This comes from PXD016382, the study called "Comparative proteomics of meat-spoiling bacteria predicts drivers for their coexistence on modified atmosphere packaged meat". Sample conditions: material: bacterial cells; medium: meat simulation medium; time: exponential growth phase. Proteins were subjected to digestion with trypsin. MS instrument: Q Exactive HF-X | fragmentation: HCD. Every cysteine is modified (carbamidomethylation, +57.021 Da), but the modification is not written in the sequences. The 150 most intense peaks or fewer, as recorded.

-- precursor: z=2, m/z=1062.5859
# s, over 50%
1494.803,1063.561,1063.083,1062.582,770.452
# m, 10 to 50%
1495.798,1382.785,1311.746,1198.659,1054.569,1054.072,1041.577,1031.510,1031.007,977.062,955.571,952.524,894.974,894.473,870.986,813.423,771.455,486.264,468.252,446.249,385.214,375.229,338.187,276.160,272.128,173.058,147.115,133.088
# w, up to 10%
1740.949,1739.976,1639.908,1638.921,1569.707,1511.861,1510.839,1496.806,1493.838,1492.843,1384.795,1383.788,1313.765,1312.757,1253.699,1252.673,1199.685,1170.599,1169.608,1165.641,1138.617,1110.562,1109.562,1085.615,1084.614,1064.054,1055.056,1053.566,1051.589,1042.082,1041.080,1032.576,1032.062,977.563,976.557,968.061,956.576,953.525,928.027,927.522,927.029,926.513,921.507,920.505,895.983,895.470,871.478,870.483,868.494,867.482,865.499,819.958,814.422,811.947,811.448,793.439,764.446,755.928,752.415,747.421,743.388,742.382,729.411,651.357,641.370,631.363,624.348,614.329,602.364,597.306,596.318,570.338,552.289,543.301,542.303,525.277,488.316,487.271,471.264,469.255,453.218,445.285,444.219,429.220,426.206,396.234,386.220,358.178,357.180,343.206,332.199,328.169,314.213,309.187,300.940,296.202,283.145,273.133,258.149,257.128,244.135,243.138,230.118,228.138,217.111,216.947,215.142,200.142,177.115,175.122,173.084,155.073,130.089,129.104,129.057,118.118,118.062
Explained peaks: prec^2 13C at 1063.083, prec^2 at 1062.582, y7 at 770.452, b2 at 272.128, b3 at 385.214, b7 at 813.423, prec-NH3^2 13C at 1054.569, b4 at 486.264, y7 13C at 771.455, y3 at 375.229, prec-NH3^2 at 1054.072, y9 at 955.571, y11 at 1198.659, b4-H2O at 468.252, b1 at 173.058, y2 at 276.160, y1 at 147.115, y13 at 1382.785, y18^2 13C at 977.062, y16^2 13C at 870.986, y12 at 1311.746, b6 at 742.382, LT internal at 215.142, y18^2 at 976.557, y13 13C at 1383.788, y16^2 at 870.483, y1-H2O at 129.104, b7 13C at 814.422, y12 13C at 1312.757, y2-H2O at 258.149, y10 at 1084.614, y14 at 1510.839, y9 13C at 956.576, b10 at 1169.608, b5 at 614.329, y17^2 at 927.029, y4 at 488.316, a2 at 244.135, y5 at 602.364, b3 13C at 386.220, y1-NH3 at 130.089, b4 13C at 487.271, TQQ internal at 358.178, y15-NH3^2 at 811.448, b8 at 926.513, b5-H2O at 596.318, PAN internal at 283.145, b2 13C at 273.133, VLT internal at 314.213, LN internal at 228.138, y10 13C at 1085.615, b4-H2O 13C at 469.255, LNE internal at 357.180, y15^2 at 819.958, y15-NH3^2 13C at 811.947, QQ internal at 257.128, LTQQ internal at 471.264, LN-CO internal at 200.142, y18^2 13C2 at 977.563, VLT-H2O internal at 296.202, PANIVE internal at 624.348, y13 13C2 at 1384.795, TQ internal at 230.118, y14^2 at 755.928, b6 13C at 743.388, y14-H2O at 1492.843, y12 13C2 at 1313.765, QQA internal at 328.169
Hits:
1. (carb)-EVLTQQALNEGKPANIVEK: 90%
Modified residues: carbamylation on the N-terminus
Molecular formula: C91H154N26O32
Error: +16.5 ppm
Backbone bonds with an ion: 16 of 18
Measured neutral mass: 2123.157 Da